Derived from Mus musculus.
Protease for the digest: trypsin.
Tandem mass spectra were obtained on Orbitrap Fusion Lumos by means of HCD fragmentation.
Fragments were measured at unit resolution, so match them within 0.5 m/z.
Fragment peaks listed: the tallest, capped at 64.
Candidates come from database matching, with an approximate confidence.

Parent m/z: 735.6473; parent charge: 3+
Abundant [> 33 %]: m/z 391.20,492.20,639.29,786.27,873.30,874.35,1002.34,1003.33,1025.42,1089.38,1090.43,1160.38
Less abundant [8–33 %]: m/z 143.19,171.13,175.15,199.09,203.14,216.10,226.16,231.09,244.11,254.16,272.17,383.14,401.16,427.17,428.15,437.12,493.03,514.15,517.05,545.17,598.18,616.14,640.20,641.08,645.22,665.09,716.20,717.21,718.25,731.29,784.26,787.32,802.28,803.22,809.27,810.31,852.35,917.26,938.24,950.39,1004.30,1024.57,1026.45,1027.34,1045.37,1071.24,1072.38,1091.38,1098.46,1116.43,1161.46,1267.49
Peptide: GLTESQDADQASESM(+15.99)FTSER [0.99]
PTMs: oxidation on M15
Precursor error: +1.1 ppm
Matched intensity: 69%
Cleavages seen: 16 of 19
Organism: Mus musculus
Neutral mass: 2203.920 Da
Order not fixed by the main ion series: G1-L2, S5-Q6, S18-E19
Annotation:
171.13: b2
175.15: y1
244.11: a3
254.16: b3-H2O
272.17: b3
383.14: b4-H2O
391.20: y3
401.16: b4
437.12: y7^2+
492.20: y4
493.03: y4 isotope
514.15: b10-H2O^2+
545.17: y9^2+
598.18: b6-H2O
616.14: b6
639.29: y5
640.20: y5 isotope
645.22: y11^2+
731.29: b7
784.26: b8-H2O or b15^2+
786.27: y6
787.32: y6 isotope
802.28: b8
873.30: y7
874.35: y7 isotope
917.26: b9
1002.34: y8
1003.33: y8 isotope
1027.34: b10-H2O
1045.37: b10
1089.38: y9
1090.43: y9 isotope
1116.43: b11
1160.38: y10
1161.46: y10 isotope